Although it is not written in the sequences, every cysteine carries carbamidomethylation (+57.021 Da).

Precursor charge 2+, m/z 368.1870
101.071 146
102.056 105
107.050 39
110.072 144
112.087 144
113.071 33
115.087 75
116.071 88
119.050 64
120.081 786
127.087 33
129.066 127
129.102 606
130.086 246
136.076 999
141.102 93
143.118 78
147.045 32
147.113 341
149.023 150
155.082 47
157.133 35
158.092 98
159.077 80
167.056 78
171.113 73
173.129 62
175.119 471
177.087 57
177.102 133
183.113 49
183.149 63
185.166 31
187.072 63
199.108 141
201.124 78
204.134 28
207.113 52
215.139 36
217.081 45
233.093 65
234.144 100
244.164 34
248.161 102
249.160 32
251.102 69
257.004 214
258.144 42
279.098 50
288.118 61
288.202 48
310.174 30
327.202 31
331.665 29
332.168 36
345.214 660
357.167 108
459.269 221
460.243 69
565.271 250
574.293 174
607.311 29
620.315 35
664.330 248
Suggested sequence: AGFDPTK
Confidence: confident, 99%
PTMs: none; Formula: C33H50N8O11; Error: -0.6 ppm; Share of listed intensity explained: 39%; Cleavages seen: 6 of 6; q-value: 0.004; Specificity: one end was not made by the enzyme
Peak labels: 101.071 = a2, 120.081 = Imm-F, 129.066 = b2, 129.102 = y1-H2O, 130.086 = y1-NH3, 147.113 = y1, 248.161 = y2, 327.202 = y3-H2O, 345.214 = y3, 460.243 = y4, 607.311 = y5, 664.330 = y6

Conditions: The sample derives from Arabidopsis thaliana. Aerial tissues of two-week-old seedlings crosslinked with 1% formaldehyde, lysed in RIPA buffer, anti-GFP magnetic bead immunoprecipitation, Laemmli elution; shotgun LC-MS/MS on Q Exactive with HCD. Sample details: material: aerial tissues of seedlings; time: 2 weeks old; extract: anti-GFP co-immunoprecipitation after formaldehyde crosslinking. The digestion used trypsin. Analysis was carried out on Q Exactive. Charge deconvolution was applied to those fragments whose charge was readable.